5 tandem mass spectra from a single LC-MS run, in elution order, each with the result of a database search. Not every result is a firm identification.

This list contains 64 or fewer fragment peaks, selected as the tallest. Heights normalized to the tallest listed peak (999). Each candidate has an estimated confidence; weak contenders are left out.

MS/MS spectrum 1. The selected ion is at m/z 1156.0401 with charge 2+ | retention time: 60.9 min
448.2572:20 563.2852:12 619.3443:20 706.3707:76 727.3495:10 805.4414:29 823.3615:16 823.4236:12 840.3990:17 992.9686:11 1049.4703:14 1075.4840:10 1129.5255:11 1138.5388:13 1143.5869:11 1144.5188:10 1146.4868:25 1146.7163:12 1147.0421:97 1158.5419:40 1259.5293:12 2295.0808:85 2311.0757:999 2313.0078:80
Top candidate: LTNFSYNSTDDTFVSTGTGGVK [60%]
Explained peaks: b5 at 563.2852 | y7 at 619.3443 | y8 at 706.3707 | y15-H2O(2+) at 727.3495 | y9 at 805.4414 | b7-NH3 at 823.3615 | b7 at 840.3990 | parent-H2O(2+) at 1147.0421 | parent at 2311.0757

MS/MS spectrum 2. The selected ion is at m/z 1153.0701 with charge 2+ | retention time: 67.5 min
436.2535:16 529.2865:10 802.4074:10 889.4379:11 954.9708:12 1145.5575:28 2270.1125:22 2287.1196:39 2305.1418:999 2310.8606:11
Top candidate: GGVLAMANSGPATNGSQFFITHK [60%]
Explained peaks: b6 at 529.2865 | parent at 2305.1418

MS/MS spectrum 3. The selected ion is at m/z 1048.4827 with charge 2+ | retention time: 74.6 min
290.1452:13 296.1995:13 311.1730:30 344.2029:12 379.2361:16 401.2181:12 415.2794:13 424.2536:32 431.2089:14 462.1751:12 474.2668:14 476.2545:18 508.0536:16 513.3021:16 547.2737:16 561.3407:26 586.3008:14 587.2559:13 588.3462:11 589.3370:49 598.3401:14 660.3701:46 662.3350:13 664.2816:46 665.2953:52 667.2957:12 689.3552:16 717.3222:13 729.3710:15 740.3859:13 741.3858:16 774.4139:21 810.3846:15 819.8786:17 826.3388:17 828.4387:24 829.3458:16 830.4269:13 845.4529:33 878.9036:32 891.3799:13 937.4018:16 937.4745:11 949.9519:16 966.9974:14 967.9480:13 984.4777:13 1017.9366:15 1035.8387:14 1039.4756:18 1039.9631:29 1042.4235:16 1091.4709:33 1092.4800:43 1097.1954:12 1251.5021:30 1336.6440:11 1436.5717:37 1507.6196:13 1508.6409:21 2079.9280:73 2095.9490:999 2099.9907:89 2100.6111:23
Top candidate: IGATVFANAC[Carbamidomethyl]GPC[Carbamidomethyl]IGMWDR [90%]
Explained peaks: y2 at 290.1452 | b5-H2O at 424.2536 | a6 at 561.3407 | b6 at 589.3370 | b7 at 660.3701 | y5 at 664.2816 | b8 at 774.4139 | b9 at 845.4529 | y7 at 937.4018 | parent-H2O(2+) at 1039.4756 | parent-NH3(2+) at 1039.9631 | y9 at 1091.4709 | y9 13C at 1092.4800 | y10 at 1251.5021 | y12 at 1436.5717 | y13 at 1507.6196 | parent at 2095.9490

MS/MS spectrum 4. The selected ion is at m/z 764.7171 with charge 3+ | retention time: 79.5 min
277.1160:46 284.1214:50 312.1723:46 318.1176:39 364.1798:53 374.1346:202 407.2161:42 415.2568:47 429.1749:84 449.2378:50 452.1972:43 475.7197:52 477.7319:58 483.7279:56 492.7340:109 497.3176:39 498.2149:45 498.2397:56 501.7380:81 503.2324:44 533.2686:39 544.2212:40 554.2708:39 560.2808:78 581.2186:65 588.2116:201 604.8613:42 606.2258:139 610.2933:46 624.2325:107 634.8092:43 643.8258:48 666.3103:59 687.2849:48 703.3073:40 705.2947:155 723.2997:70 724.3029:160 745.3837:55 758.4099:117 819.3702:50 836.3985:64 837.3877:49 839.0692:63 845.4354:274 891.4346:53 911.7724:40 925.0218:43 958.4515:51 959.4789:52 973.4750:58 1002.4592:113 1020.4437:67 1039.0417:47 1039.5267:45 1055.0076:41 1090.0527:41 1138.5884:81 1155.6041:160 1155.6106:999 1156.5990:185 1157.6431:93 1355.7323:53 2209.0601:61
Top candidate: EFDMTVITTVPNVSYLAYTK [90%]
Explained peaks: b2 at 277.1160 | b3-H2O at 374.1346 | internal TVIT at 415.2568 | internal LAYT at 449.2378 | b5-H2O at 606.2258 | b5 at 624.2325 | b6-H2O at 705.2947 | b6 at 723.2997 | y6 at 758.4099 | b7 at 836.3985 | y7 at 845.4354 | y10-NH3 at 1138.5884 | y10 at 1155.6041 | y10 13C at 1156.5990 | y12 at 1355.7323

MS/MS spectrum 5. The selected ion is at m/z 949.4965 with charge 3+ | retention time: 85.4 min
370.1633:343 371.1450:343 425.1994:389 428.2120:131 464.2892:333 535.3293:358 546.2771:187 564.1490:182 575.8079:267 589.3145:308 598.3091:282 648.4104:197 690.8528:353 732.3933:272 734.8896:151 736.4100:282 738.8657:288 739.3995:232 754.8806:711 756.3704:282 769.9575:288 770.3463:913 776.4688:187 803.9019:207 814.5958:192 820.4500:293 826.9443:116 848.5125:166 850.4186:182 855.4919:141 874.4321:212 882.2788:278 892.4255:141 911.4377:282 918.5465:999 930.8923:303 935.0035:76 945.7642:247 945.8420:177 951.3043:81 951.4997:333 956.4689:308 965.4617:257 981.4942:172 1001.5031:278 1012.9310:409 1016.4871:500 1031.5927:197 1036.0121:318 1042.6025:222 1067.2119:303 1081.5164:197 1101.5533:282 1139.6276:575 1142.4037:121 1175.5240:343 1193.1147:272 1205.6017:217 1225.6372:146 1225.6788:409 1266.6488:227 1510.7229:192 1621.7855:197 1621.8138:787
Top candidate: THLMDATPLTLGQEISGYAAQLAFGLK [90%]
Explained peaks: b8-H2O(2+) at 425.1994 | internal LGQE at 428.2120 | y4 at 464.2892 | y5 at 535.3293 | y6 at 648.4104 | b14(2+) at 754.8806 | b7 at 770.3463 | y7 at 776.4688 | y16(2+) at 826.9443 | b17-H2O(2+) at 874.4321 | y9 at 918.5465 | b18-NH3(2+) at 956.4689 | b20(2+) at 1036.0121 | b10 at 1081.5164 | y12 at 1225.6372 | b15 at 1621.8138

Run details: The specimen is from Flavobacterium johnsoniae. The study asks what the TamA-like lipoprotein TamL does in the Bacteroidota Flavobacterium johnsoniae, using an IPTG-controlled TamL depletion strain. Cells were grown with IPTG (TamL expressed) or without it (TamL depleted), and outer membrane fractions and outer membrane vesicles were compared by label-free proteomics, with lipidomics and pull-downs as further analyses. Protein digestion was performed with trypsin. Data were collected on timsTOF Pro.